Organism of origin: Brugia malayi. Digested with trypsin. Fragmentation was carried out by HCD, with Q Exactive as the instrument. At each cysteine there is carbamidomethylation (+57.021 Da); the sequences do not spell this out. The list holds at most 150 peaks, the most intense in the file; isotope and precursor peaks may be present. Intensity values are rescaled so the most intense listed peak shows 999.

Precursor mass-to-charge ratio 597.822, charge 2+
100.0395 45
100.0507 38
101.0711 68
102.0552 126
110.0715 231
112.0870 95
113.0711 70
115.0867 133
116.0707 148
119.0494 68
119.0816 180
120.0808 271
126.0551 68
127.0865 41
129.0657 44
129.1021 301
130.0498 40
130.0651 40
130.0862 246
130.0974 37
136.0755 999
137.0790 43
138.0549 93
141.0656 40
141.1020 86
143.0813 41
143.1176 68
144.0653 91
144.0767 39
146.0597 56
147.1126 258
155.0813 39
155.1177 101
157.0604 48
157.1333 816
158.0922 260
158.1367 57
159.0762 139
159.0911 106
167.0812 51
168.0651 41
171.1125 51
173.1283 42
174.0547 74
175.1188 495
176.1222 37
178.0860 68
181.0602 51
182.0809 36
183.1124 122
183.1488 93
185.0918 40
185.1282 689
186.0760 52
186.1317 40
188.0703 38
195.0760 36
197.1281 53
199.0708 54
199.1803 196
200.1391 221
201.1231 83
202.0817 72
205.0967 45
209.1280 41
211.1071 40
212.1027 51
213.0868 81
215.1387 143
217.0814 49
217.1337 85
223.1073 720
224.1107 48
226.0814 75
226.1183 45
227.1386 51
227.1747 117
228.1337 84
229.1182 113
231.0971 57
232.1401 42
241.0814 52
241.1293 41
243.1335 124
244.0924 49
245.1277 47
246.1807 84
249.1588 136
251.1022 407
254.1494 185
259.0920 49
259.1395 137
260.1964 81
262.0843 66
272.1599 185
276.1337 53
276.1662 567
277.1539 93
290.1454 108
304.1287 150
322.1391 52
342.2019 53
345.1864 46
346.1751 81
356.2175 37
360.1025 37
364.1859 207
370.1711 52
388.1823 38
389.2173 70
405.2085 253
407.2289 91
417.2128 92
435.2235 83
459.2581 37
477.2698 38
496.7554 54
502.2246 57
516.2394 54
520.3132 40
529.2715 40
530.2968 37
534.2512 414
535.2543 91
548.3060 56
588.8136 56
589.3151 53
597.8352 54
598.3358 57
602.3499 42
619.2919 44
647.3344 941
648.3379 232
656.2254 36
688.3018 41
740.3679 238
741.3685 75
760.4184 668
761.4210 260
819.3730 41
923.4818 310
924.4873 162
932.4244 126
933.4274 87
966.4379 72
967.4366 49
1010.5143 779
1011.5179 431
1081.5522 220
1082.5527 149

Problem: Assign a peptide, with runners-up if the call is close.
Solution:
  LASYLLEETR [firm, 99%]

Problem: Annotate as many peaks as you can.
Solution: 175.1188 = y1, 276.1662 = y2, 405.2085 = y3, 534.2512 = y4, 647.3344 = y5, 760.4184 = y6, 923.4818 = y7, 1010.5143 = y8, 1081.5522 = y9, 185.1282 = b2, 272.1599 = b3, 435.2235 = b4, 548.3060 = b5, 158.0922 = y1-NH3, 259.1395 = y2-NH3, 388.1823 = y3-NH3, 516.2394 = y4-H2O, 496.7554 = y8-H2O++, 254.1494 = b3-H2O, 417.2128 = b4-H2O, 530.2968 = b5-H2O, 157.1333 = a2, 407.2289 = a4, 520.3132 = a5, 588.8136 = precursor-H2O++, 141.0656 = internal-AS-H2O, 159.0762 = internal-AS, 199.1803 = internal-LL-CO, 213.0868 = internal-ET-H2O, 215.1387 = internal-LE-CO, 223.1073 = internal-SY-CO, 227.1747 = internal-LL, 231.0971 = internal-ET, 241.0814 = internal-EE-H2O, 243.1335 = internal-LE, 249.1588 = internal-YL-CO, 251.1022 = internal-SY, 259.0920 = internal-EE, 277.1539 = internal-YL, 304.1287 = internal-ASY-H2O, 322.1391 = internal-ASY, 346.1751 = internal-SYL-H2O, 356.2175 = internal-LLE, 364.1859 = internal-SYL, 477.2698 = internal-SYLL, 102.0552 = immonium E, 112.0870 = immonium R-NH3, 136.0755 = immonium Y, 137.0790 = immonium Y isotope, 158.1367 = a2 isotope, 176.1222 = y1 isotope, 186.1317 = b2 isotope, 224.1107 = internal-SY-CO isotope, 535.2543 = y4 isotope, 589.3151 = precursor-H2O++ isotope, 648.3379 = y5 isotope, 761.4210 = y6 isotope, 924.4873 = y7 isotope, 1011.5179 = y8 isotope, 1082.5527 = y9 isotope

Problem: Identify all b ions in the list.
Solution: b2, b3, b4 and b5.